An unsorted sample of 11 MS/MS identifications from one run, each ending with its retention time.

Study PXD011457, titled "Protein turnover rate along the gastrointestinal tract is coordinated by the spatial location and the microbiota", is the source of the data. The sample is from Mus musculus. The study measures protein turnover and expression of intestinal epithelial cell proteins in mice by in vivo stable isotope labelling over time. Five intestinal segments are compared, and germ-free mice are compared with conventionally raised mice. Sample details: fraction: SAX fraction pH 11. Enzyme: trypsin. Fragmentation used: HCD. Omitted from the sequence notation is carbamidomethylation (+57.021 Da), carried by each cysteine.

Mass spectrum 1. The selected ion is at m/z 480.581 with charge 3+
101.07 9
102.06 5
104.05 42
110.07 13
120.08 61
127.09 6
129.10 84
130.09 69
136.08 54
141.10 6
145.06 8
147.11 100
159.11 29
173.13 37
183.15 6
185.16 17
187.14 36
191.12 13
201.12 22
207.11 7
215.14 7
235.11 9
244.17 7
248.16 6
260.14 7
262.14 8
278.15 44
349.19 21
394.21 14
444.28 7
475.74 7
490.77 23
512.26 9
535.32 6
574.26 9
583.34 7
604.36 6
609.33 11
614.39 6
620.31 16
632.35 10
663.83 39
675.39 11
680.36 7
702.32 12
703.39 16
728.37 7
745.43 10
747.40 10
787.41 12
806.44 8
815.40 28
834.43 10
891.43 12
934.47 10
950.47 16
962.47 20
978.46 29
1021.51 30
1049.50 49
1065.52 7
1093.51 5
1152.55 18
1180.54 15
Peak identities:
y1+ 147.11
y2+ 278.15
y3+ 349.19
y4+ 512.26
y8++ 490.77
y11++ 620.31
y12++ 663.83
b2+ 201.12
b8+ 815.40
y1-H2O+ 129.10
y1-NH3+ 130.09
y2-H2O+ 260.14
a2+ 173.13
a8+ 787.41
int(SG) 145.06
int(YA-CO) 207.11
int(YA) 235.11
Q immonium 101.07
M immonium 104.05
Y immonium 136.08
Peptide matches: {"ISGSDARQLYAMK": "secure"}
Retention time: 57.6 min

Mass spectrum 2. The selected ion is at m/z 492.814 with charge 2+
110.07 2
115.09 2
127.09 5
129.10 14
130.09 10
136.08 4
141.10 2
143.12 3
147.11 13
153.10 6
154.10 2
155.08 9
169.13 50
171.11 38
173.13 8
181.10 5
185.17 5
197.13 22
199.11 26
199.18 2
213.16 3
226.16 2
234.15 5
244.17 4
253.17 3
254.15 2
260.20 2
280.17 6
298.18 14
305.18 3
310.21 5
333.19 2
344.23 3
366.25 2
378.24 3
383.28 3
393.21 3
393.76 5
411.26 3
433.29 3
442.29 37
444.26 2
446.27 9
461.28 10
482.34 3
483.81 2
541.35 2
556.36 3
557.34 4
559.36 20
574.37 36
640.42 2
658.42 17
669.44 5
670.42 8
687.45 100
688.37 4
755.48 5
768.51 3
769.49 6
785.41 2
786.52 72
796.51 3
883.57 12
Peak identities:
y1+ 147.11
y2+ 234.15
y3+ 305.18
y4+ 461.28
y5+ 574.37
y6+ 687.45
y6++ 344.23
y7+ 786.52
y7++ 393.76
y8+ 883.57
y8++ 442.29
b2+ 199.11
b3+ 298.18
b4+ 411.26
y1-H2O+ 129.10
y1-NH3+ 130.09
y4-NH3+ 444.26
y5-H2O+ 556.36
y5-NH3+ 557.34
y6-H2O+ 669.44
y6-NH3+ 670.42
y7-H2O+ 768.51
y7-NH3+ 769.49
y8-H2O++ 433.29
b2-H2O+ 181.10
b3-H2O+ 280.17
a2+ 171.11
precursor-H2O++ 483.81
int(PV-CO) 169.13
int(VL-CO) 185.17
int(PV) 197.13
int(VL) 213.16
int(PVL) 310.21
int(LIR) 383.28
int(VLIR) 482.34
Peptide matches: {"TPVLIRASK": "secure"}
Retention time: 24.2 min

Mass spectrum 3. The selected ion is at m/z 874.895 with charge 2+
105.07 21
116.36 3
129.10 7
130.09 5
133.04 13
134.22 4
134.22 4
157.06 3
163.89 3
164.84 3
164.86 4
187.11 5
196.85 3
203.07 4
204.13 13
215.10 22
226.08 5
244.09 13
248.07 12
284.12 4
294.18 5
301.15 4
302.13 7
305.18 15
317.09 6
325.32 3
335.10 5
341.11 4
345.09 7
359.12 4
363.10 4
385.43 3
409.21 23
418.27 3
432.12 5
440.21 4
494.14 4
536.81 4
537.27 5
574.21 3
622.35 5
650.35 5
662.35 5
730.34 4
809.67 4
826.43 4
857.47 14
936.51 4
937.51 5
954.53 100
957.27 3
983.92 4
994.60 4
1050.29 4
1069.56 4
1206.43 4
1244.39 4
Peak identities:
y2+ 204.13
y3+ 305.18
y4+ 418.27
y8+ 857.47
y9+ 954.53
y10+ 1069.56
b2+ 215.10
b3+ 302.13
y1-H2O+ 129.10
y1-NH3+ 130.09
y9-H2O+ 936.51
b3-H2O+ 284.12
a2+ 187.11
int(DS) 203.07
int(DQ) 244.09
int(SC) 248.07
int(PPV) 294.18
int(SCS-H2O) 317.09
int(SCS) 335.10
int(DSC-H2O) 345.09
int(DSC) 363.10
int(DPPV) 409.21
int(PVDQ) 440.21
int(CSMD) 494.14
int(PPVDQ) 537.27
int(PPVDQL) 650.35
C(cam) immonium 133.04
Peptide matches: {"VDSCSMDPPVDQLTGK": "secure"}
Retention time: 77.0 min

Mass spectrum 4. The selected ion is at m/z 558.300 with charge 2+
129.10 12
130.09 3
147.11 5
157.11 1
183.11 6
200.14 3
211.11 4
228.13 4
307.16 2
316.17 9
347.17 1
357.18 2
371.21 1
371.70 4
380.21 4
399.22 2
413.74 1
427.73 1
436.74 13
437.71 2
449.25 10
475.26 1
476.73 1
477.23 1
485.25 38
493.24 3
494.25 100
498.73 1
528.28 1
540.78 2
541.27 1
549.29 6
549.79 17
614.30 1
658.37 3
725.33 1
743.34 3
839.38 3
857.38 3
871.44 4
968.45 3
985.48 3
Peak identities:
y1+ 147.11
y4+ 475.26
y6++ 380.21
b2+ 228.13
b3+ 357.18
b6++ 399.22
b7++ 427.73
b8++ 485.25
y1-H2O+ 129.10
y1-NH3+ 130.09
y6-H2O++ 371.21
y6-NH3++ 371.70
y7-NH3+ 871.44
y8-NH3+ 985.48
y8-NH3++ 493.24
b2-NH3+ 211.11
b8-NH3++ 476.73
a2+ 200.14
precursor-H2O++ 549.29
precursor-NH3++ 549.79
Peptide matches: {"LNEQRRGDK": "secure"}
Retention time: 3.1 min

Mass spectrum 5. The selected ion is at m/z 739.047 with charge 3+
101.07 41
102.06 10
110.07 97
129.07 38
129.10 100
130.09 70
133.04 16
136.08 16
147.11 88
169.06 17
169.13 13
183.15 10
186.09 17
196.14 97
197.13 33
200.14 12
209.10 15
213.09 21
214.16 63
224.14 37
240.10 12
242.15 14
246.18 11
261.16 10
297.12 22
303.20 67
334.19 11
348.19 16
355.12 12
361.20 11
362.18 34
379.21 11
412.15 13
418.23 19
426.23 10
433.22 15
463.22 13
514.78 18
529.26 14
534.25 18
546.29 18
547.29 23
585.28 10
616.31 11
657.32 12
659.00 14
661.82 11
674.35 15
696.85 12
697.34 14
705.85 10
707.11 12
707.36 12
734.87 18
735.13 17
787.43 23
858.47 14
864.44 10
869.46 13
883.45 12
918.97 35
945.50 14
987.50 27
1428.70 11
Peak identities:
y1+ 147.11
y2+ 246.18
y3+ 303.20
y4+ 418.23
y5+ 546.29
y6+ 674.35
y7+ 787.43
y8+ 858.47
y9+ 945.50
y15++ 883.45
y16++ 918.97
y17++ 987.50
b2+ 242.15
b3+ 379.21
b12+ 1428.70
y1-H2O+ 129.10
y1-NH3+ 130.09
y5-NH3+ 529.26
y6-NH3+ 657.32
b2-H2O+ 224.14
b3-H2O+ 361.20
b3-NH3+ 362.18
b4-NH3+ 433.22
b7-NH3++ 426.23
b9-NH3++ 547.29
b12-H2O++ 705.85
a1+ 101.07
a2+ 214.16
int(HA) 209.10
E immonium 102.06
H immonium 110.07
C(cam) immonium 133.04
Y immonium 136.08
Peptide matches: {"QIHAVRYLECSALQQDGVK": "secure"}
Retention time: 91.4 min

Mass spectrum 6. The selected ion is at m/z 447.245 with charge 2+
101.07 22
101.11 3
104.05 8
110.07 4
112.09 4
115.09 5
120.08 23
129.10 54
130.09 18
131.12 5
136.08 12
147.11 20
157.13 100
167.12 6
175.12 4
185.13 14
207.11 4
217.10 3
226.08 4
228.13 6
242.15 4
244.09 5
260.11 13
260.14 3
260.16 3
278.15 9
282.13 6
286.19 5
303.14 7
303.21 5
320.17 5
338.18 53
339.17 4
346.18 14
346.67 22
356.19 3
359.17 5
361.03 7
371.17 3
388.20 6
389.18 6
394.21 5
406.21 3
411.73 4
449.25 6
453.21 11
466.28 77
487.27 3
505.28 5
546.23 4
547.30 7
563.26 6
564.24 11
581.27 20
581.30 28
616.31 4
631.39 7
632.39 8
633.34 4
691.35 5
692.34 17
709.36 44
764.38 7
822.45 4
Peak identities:
y1+ 147.11
y2+ 303.21
y3+ 466.28
y4+ 581.30
y5+ 709.36
y6+ 822.45
y6++ 411.73
b2+ 185.13
y1-H2O+ 129.10
y1-NH3+ 130.09
y2-NH3+ 286.19
y3-NH3+ 449.25
y5-H2O+ 691.35
y5-NH3+ 692.34
y5-H2O++ 346.18
y5-NH3++ 346.67
b2-H2O+ 167.12
a2+ 157.13
int(LQ) 242.15
int(QD) 244.09
int(YR) 320.17
int(QDYR) 563.26
Q immonium 101.07
K immonium 101.11
R-NH3 immonium 112.09
Y immonium 136.08
Peptide matches: {"ALQDYRK": "secure"}
Retention time: 10.9 min

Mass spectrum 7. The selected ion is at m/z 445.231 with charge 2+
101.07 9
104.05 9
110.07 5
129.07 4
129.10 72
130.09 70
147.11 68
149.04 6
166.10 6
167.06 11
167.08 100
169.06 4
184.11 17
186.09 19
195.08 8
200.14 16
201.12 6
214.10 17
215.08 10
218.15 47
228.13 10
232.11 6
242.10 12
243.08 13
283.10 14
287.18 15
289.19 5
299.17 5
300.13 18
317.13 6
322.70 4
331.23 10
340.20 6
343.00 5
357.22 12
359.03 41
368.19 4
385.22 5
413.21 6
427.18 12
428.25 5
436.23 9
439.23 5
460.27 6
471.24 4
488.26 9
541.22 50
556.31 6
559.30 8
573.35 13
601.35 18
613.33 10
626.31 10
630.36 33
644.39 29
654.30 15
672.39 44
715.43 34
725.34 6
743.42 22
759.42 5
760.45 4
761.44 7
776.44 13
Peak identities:
y1+ 147.11
y2+ 218.15
y3+ 331.23
y6+ 630.36
b3+ 317.13
y1-H2O+ 129.10
y1-NH3+ 130.09
y2-H2O+ 200.14
y2-NH3+ 201.12
y4-NH3+ 428.25
y5-NH3+ 556.31
y6-NH3+ 613.33
b2-H2O+ 242.10
b2-NH3+ 243.08
b4-H2O+ 427.18
b5-H2O+ 541.22
b6-H2O+ 654.30
b7-H2O+ 725.34
a1+ 101.07
a2+ 232.11
precursor-H2O++ 436.23
int(NLA) 299.17
int(GQN) 300.13
int(GQNL) 413.21
M immonium 104.05
Peptide matches: {"QMGQNLAK": "secure"}
Retention time: 14.8 min

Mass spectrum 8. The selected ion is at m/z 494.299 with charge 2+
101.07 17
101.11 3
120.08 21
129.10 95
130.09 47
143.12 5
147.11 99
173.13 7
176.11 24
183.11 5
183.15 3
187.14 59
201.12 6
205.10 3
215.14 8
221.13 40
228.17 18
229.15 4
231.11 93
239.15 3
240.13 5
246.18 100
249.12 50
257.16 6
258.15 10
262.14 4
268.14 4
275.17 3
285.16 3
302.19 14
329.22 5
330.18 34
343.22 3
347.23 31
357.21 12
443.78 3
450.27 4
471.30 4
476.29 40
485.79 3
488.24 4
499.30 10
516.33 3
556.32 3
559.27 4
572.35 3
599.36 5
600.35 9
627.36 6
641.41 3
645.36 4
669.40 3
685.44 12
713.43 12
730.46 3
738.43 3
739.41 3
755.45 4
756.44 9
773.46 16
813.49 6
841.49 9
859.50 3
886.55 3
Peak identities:
y1+ 147.11
y2+ 275.17
y6+ 773.46
y7+ 886.55
y7++ 443.78
b2+ 215.14
b4+ 499.30
b5+ 600.35
b6+ 713.43
b7+ 841.49
y1-H2O+ 129.10
y1-NH3+ 130.09
y2-H2O+ 257.16
y2-NH3+ 258.15
y6-H2O+ 755.45
y6-NH3+ 756.44
a2+ 187.14
a4+ 471.30
a5+ 572.35
a6+ 685.44
a7+ 813.49
precursor-NH3++ 485.79
Q immonium 101.07
K immonium 101.11
Peptide matches: {"TLQRTLQK": "probable"}
Retention time: 11.4 min

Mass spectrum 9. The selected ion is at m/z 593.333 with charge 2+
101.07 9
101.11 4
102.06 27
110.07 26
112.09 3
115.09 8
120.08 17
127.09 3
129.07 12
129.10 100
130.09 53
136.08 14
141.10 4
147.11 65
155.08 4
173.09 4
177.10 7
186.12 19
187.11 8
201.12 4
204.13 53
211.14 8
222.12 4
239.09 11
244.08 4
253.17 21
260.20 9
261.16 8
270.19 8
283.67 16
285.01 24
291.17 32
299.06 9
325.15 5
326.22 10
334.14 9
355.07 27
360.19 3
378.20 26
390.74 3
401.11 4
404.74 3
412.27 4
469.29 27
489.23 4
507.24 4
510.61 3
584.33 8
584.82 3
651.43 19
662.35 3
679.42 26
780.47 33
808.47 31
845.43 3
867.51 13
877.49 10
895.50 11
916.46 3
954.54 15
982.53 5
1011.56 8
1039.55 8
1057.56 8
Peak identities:
y1+ 147.11
y2+ 204.13
y3+ 291.17
y4+ 378.20
y5+ 507.24
y9+ 845.43
b2+ 270.19
b4+ 412.27
b5+ 469.29
b6++ 283.67
b7+ 679.42
b8+ 808.47
b8++ 404.74
b9+ 895.50
b10+ 982.53
b11+ 1039.55
y1-H2O+ 129.10
y1-NH3+ 130.09
y2-H2O+ 186.12
y2-NH3+ 187.11
y4-H2O+ 360.19
y5-H2O+ 489.23
b2-NH3+ 253.17
b9-H2O+ 877.49
a7+ 651.43
a8+ 780.47
a9+ 867.51
a10+ 954.54
a11+ 1011.56
precursor-H2O++ 584.33
precursor-NH3++ 584.82
int(AG-CO) 101.07
int(GP-CO) 127.09
int(AG) 129.07
int(GP) 155.08
int(PL) 211.14
K immonium 101.11
E immonium 102.06
R-NH3 immonium 112.09
Peptide matches: {"LRAAGPLESSGK": "secure"}
Retention time: 21.2 min

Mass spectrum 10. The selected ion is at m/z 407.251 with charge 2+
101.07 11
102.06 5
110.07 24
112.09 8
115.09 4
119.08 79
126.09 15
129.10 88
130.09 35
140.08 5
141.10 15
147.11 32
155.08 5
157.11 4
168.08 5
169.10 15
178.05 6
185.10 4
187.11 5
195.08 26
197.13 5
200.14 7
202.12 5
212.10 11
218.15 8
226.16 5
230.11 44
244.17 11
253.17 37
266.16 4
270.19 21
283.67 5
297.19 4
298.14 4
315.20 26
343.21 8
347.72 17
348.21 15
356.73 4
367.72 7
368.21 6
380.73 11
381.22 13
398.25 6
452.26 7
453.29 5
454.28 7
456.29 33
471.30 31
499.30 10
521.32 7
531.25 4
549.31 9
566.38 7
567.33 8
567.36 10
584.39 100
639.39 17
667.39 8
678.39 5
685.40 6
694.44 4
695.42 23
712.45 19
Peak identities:
y1+ 147.11
y2+ 218.15
y3+ 315.20
y4+ 471.30
y5+ 584.39
y6+ 712.45
y6++ 356.73
b2+ 230.11
b4+ 499.30
b6+ 667.39
y1-H2O+ 129.10
y1-NH3+ 130.09
y2-H2O+ 200.14
y3-H2O+ 297.19
y4-H2O+ 453.29
y4-NH3+ 454.28
y5-NH3+ 567.36
y6-NH3+ 695.42
y6-NH3++ 348.21
b2-H2O+ 212.10
a2+ 202.12
a6+ 639.39
precursor-H2O++ 398.25
Q immonium 101.07
R-NH3 immonium 112.09
Peptide matches: {"TQIRPAK": "secure"}
Retention time: 5.7 min

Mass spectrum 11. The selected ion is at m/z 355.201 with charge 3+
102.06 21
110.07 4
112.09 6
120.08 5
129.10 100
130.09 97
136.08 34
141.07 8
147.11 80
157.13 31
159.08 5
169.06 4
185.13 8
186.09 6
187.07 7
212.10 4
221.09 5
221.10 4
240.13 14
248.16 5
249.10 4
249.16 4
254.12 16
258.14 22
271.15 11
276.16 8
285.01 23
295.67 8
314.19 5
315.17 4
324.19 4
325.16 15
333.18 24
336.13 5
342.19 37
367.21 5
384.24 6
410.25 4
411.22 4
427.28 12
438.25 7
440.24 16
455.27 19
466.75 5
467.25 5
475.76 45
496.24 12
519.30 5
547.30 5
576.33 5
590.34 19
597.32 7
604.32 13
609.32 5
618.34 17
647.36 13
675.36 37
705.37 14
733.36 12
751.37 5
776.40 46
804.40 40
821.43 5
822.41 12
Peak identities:
y1+ 147.11
y2+ 276.16
y3+ 333.18
y4+ 496.24
y5+ 609.32
y7++ 440.24
y8++ 475.76
b2+ 185.13
b4+ 455.27
y1-H2O+ 129.10
y1-NH3+ 130.09
y2-H2O+ 258.14
y3-H2O+ 315.17
y8-H2O++ 466.75
y8-NH3++ 467.25
b4-NH3+ 438.25
a2+ 157.13
a4+ 427.28
int(GE-CO) 159.08
int(GE-H2O) 169.06
int(AN) 186.09
int(GE) 187.07
int(YG) 221.09
int(NR) 271.15
int(ANR) 342.19
int(NRL) 384.24
int(NRLY) 547.30
E immonium 102.06
R-NH3 immonium 112.09
Y immonium 136.08
Peptide matches: {"LANRLYGEK": "secure"}
Retention time: 20.3 min